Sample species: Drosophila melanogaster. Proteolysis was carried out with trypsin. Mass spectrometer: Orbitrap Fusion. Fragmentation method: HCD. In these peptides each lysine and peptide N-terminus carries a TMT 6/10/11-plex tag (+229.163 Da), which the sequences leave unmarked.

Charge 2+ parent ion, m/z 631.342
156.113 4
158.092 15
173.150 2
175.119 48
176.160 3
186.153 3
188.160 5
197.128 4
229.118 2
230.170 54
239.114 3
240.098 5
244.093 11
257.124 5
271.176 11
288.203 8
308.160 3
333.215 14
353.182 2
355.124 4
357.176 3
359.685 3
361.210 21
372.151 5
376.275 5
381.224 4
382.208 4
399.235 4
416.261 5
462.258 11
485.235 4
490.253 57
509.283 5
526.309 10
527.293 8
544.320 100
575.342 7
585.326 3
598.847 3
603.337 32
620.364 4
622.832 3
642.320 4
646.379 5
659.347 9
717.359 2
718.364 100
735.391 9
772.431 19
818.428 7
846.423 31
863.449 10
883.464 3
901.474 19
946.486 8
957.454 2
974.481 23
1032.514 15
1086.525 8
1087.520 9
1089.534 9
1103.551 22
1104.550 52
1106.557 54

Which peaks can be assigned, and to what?
158.092 y1-NH3
175.119 y1
229.118 internal ID
230.170 intact tag
244.093 internal DQ
257.124 internal QQ
271.176 y2-NH3
288.203 y2
333.215 a1
357.176 internal IDQ
361.210 b1
372.151 internal DQQ
399.235 y3-NH3
416.261 y3
462.258 a2
485.235 internal IDQQ
490.253 b2
526.309 y4-H2O
527.293 y4-NH3
544.320 y4
575.342 a3
585.326 b3-H2O
603.337 b3
622.832 prec-NH3^2
642.320 y5-NH3
659.347 y5
718.364 b4
772.431 y6
818.428 a5
846.423 b5
883.464 y7-H2O
901.474 y7
946.486 a6
957.454 b6-NH3
974.481 b6

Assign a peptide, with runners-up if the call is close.
MEIDQQLR
Posterior probability: 0.99
Close rivals: -

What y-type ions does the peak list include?
y1, y2, y3, y4, y5, y6 and y7.